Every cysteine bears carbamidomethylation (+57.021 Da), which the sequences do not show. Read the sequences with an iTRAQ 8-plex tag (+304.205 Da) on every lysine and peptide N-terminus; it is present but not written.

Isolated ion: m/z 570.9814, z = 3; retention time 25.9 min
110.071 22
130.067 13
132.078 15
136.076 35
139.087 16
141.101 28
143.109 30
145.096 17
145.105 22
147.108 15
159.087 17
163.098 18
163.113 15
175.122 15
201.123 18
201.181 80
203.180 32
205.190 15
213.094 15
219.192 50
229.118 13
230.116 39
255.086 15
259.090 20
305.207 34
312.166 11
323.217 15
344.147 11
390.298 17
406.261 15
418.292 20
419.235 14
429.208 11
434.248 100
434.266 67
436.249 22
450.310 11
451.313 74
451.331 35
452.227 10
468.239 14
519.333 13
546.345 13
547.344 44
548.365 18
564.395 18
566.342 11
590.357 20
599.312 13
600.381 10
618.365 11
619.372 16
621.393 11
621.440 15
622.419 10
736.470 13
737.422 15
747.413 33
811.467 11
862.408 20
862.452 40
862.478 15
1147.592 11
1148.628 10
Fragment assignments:
ion	m/z
b1	434.248
y1	451.313
b2	547.344
b5	862.452
whole tag	305.207
b4	747.413
y2	564.395
a1	406.261
a2	519.333
b8	1147.592
b3	618.365
Peptide: ELAEDIDGLK
Estimated confidence: confident, 99%
Elemental formula: C61[13C]14H127N17[15N]2O25
Theoretical neutral mass: 1709.9661 Da
Neutral mass: 1709.922 Da

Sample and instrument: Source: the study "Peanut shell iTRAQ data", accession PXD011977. Biological source: Arachis hypogaea. Conditions of this sample: run type: fraction series; material: shell; extract: high-pH reversed-phase peptide fraction; itraq channels: mixed treatment conditions. Enzyme used for proteolysis: trypsin. Instrument = TripleTOF 5600.